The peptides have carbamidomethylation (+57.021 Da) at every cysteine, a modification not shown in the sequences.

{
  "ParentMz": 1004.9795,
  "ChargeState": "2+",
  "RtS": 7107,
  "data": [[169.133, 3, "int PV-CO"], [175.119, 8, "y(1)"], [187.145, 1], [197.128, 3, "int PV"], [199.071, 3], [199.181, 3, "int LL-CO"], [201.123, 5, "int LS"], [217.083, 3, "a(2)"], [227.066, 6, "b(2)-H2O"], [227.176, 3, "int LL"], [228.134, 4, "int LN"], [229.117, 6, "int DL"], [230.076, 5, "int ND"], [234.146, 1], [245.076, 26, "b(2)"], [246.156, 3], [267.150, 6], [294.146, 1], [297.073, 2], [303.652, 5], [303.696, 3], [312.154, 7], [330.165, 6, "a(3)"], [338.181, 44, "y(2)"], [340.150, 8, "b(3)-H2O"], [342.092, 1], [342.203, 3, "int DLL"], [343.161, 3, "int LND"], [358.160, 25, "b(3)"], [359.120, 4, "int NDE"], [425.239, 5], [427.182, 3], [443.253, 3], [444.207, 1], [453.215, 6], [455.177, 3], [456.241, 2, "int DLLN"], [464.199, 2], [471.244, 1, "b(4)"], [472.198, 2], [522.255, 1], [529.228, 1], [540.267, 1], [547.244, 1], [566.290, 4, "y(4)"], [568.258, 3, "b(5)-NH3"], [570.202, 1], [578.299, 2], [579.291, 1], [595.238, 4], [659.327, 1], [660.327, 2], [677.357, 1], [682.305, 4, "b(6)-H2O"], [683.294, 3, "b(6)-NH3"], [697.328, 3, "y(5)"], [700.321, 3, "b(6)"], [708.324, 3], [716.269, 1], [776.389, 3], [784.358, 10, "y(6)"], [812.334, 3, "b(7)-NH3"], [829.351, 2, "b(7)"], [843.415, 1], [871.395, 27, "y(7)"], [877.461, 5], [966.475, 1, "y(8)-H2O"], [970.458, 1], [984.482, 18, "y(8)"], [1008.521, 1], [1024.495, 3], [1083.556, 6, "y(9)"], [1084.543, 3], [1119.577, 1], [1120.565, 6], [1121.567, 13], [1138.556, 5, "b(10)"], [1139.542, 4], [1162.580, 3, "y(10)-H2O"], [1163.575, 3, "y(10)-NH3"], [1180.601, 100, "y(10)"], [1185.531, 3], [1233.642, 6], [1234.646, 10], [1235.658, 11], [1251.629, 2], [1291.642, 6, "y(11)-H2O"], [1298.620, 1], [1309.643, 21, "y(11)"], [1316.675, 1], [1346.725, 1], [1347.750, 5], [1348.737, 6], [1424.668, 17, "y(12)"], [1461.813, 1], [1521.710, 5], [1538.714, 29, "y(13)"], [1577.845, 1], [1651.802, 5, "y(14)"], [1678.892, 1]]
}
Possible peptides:
1) EDLLNDEPVLSSMLDYR | confident, 99%
Modified residues: none
Formula: C86H137N21O32S
Intensity explained: 72%
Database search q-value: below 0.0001
Stretches of unproven order: E1-D2, L14-D15
Probable co-eluting peptide: FFLDNTKVDQQYTLLSQVYIMDDSK [z=3] - y(2) 234.146, y(4) 464.199, y(5) 595.238, y(6) 708.324, y(8) 970.458, y(11) 1298.620

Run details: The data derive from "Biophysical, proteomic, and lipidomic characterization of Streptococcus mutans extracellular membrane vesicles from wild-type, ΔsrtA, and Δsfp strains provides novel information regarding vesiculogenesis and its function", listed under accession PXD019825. Taxon: Streptococcus mutans serotype C. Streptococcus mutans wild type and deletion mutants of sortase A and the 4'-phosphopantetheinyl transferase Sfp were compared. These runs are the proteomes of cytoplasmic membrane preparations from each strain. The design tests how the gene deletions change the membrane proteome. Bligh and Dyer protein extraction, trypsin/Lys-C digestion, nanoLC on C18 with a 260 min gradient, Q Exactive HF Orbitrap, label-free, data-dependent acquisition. Recorded for this sample: material: cytoplasmic membrane; medium: Terleckyj defined medium; genotype: wild type. Enzyme used for proteolysis: trypsin. Acquired on Q Exactive HF.